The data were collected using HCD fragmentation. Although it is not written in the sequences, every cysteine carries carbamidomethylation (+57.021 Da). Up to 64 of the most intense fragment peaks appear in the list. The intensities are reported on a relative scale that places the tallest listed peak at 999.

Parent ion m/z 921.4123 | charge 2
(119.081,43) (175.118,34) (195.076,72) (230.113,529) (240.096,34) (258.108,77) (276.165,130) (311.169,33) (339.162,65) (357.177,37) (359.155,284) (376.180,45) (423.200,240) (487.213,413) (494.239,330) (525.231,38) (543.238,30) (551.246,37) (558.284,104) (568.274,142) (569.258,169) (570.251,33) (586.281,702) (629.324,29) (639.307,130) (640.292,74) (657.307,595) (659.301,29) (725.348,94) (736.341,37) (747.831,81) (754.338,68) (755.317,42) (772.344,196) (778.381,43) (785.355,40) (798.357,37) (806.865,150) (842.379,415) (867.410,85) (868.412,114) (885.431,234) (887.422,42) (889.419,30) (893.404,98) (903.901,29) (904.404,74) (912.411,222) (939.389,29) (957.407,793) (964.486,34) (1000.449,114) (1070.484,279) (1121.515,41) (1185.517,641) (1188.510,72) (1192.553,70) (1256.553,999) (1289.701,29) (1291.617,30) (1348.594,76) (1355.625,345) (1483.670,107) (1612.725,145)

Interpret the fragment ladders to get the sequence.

Given a precursor m/z of 921.4123 and a charge of 2+, the neutral mass equals 1840.810 Da.

Reading from the C-terminal end, the y series starts at water plus a proton (19.018):
y1 175.118: +156.100 = R
y2 276.165: +101.047 = T
y3 423.200: +147.035 = M(+15.99)
y4 494.239: +71.039 = A
y6 785.355: +291.116 = a gap that could be Q + Y
y7 842.379: +57.024 = G
y8 957.407: +115.028 = D
y9 1070.484: +113.077 = L/I
y ion 1256.553: +186.069 = a gap that could be W, or A + D, or E + G
y ion 1355.625: +99.072 = V
y ion 1483.670: +128.045 = Q
y ion 1612.725: +129.055 = E
Gap from the last y ion to MH+: 229.09 = a gap that could be Q + T

Reading the b ions from the N-terminus, with a proton (1.007) as the start:
b2 230.113: +229.106 = a gap that could be Q + T
b3 359.155: +129.042 = E
b4 487.213: +128.058 = Q
b5 586.281: +99.068 = V
b ion 772.344: +186.063 = a gap that could be W, or A + D, or E + G
b ion 885.431: +113.087 = L/I
b ion 1000.449: +115.018 = D
b ion 1348.594: +348.145 = residues left unassigned

The steps fix [229.106 Da]EQV[186.063 Da]LDG[291.116 Da]AM[Oxidation]TR, where a mass stands for residues that they leave open. Leu and Ile weigh the same, so both are written L.

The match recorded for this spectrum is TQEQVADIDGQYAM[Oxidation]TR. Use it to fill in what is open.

TQ accounts for the 229.106 gap (calc. 229.106).
AD accounts for the 186.063 gap (calc. 186.064).
QY accounts for the 291.116 gap (calc. 291.122).
The whole peptide comes to 1840.826 Da, against 1840.810 measured.

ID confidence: high, 90%
Marked peaks: 175.118 y1+ | 276.165 y2+ | 423.200 y3+ | 494.239 y4+ | 785.355 y6+ | 842.379 y7+ | 957.407 y8+ | 1070.484 y9+ | 1256.553 y11+ | 1355.625 y12+ | 1483.670 y13+ | 1612.725 y14+ | 806.865 y14++ | 230.113 b2+ | 359.155 b3+ | 487.213 b4+ | 586.281 b5+ | 772.344 b7+ | 885.431 b8+ | 1000.449 b9+ | 1348.594 b12+ | 778.381 y7-CH4SO+ | 893.404 y8-CH4SO+ | 939.389 y8-H2O+ | 1121.515 y10-CH4SO+ | 1192.553 y11-CH4SO+ | 1291.617 y12-CH4SO+ | 798.357 y14-NH3++ | 568.274 b5-H2O+ | 569.258 b5-NH3+ | 639.307 b6-H2O+ | 640.292 b6-NH3+ | 754.338 b7-H2O+ | 755.317 b7-NH3+ | 867.410 b8-H2O+ | 558.284 a5+ | 889.419 precursor-CH4SO++ | 912.411 precursor-H2O++ | 240.096 internal QE-H2O | 258.108 internal QE | 339.162 internal EQV-H2O | 357.177 internal EQV